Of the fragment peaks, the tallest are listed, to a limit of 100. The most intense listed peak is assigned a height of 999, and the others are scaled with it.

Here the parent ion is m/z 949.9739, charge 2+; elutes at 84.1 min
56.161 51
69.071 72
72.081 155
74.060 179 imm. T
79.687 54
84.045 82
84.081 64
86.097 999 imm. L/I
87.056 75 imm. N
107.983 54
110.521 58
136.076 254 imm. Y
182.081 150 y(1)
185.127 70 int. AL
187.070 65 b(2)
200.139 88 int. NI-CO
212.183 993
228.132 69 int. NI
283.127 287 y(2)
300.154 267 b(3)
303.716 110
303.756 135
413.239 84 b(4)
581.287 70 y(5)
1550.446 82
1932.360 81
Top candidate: DALLANILTDDYANITY (highly likely, 90%)
Modifications: none
Chemical formula: C85H131N19O30
Calculated monoisotopic mass: 1897.9309 Da
Precursor mass error: +1.2 ppm
Matched intensity: 57%
Cleavages seen: 6 of 16
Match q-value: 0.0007
Organism: Fructobacillus tropaeoli
Measured neutral mass: 1897.933 Da
Cleavage: one end was not made by the enzyme
Order not fixed by the main ion series: D1-A2, A5-Y12, A13-I15

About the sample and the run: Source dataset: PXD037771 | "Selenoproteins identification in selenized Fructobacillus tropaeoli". The biological material was derived from Fructobacillus tropaeoli. The sample: strain: CRL 2034; material: cell-free extract; medium: MRSf; time: 24 h growth; extract: size-exclusion chromatography selenium peak fraction, trypsin digest. For digestion, trypsin was used. Note that the data were acquired on Q Exactive HF with HCD fragmentation.